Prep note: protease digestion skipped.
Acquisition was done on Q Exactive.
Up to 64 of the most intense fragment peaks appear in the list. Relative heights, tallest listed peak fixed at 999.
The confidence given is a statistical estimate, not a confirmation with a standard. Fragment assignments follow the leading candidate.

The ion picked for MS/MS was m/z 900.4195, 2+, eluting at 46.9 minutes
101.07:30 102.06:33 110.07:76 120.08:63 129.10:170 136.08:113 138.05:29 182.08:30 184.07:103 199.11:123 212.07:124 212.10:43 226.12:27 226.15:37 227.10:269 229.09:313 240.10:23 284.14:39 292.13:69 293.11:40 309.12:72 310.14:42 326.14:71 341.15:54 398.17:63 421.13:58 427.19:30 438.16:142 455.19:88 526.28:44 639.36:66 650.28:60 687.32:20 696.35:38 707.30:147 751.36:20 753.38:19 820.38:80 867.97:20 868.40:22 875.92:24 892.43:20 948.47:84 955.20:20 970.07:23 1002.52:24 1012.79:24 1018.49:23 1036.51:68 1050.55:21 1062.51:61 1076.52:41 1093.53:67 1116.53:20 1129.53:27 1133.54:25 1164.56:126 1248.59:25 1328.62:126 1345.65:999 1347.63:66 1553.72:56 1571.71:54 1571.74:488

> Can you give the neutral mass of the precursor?
A neutral mass of 1798.824 Da follows from (m/z − 1.00728) × 2.

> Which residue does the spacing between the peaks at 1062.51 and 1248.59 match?
The spacing of 186.08 matches tryptophan (W), whose residue mass is 186.08.

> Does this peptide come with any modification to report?
Negative.

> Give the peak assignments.
mz,ion
101.07,imm(Q)
102.06,imm(E)
136.08,imm(Y)
182.08,y1
199.11,int(PE-CO)
212.07,b2-NH3
212.10,int(NP)
227.10,int(PE)
229.09,b2
284.14,int(PW)
292.13,y2-H2O
293.11,y2-NH3
309.12,b3-NH3
310.14,y2
326.14,b3
341.15,int(NPE)
427.19,a4
438.16,b4-NH3
455.19,b4
639.36,int(PWNKL)
650.28,y5
707.30,y6
820.38,y7
948.47,y8
1062.51,y9
1076.52,b9-NH3
1093.53,b9
1133.54,b10-NH3
1248.59,y10
1328.62,y11-NH3
1345.65,y11
1553.72,y13-H2O
1571.74,y13

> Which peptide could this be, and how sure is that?
NNPEPWNKLGPNEQY
How sure: firm, 99%